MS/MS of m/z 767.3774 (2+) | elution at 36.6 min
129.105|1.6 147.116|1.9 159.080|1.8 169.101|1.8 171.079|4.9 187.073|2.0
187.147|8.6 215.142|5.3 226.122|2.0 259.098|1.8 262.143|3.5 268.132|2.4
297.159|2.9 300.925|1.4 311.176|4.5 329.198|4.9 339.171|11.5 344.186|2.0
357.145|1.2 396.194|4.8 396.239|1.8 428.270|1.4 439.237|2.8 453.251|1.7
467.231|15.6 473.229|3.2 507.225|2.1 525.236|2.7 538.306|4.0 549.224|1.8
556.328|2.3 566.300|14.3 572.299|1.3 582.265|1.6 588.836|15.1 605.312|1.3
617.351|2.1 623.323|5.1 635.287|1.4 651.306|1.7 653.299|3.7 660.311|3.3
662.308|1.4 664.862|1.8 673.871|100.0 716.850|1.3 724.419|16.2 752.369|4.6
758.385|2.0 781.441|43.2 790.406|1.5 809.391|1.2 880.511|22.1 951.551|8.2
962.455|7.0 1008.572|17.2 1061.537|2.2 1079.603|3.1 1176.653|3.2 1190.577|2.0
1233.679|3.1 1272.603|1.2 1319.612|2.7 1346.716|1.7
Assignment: TLEEVGDKLGDDDK (fairly high)
Modifications: none
Chemical formula: C63H104N16O28
Monoisotopic mass: 1532.7206 Da
Intensity explained: 13%
Backbone bonds with an ion: 10 of 13
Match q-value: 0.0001
Precursor neutral mass: 1532.740 Da
Order taken from the database: G6-D7, G10-D12
Fragment matches: y1-H2O = 129.105 | y1 = 147.116 | a2 = 187.147 | b2 = 215.142 | y2 = 262.143 | b3 = 344.186 | b4 = 473.229 | y5 = 549.224 | b5 = 572.299 | y12-H2O 2+ = 651.306 | y12 2+ = 660.311 | y6 = 662.308 | y13 2+ = 716.850 | y7 = 790.406 | y9 = 962.455 | y11 = 1190.577 | b12 = 1272.603 | y12 = 1319.612

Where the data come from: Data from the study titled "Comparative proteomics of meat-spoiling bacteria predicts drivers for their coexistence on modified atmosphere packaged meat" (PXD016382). Sample details: material: bacterial cells; medium: meat simulation medium; time: exponential growth phase. The digestion used trypsin. MS instrument: Q Exactive HF-X | fragmentation: HCD.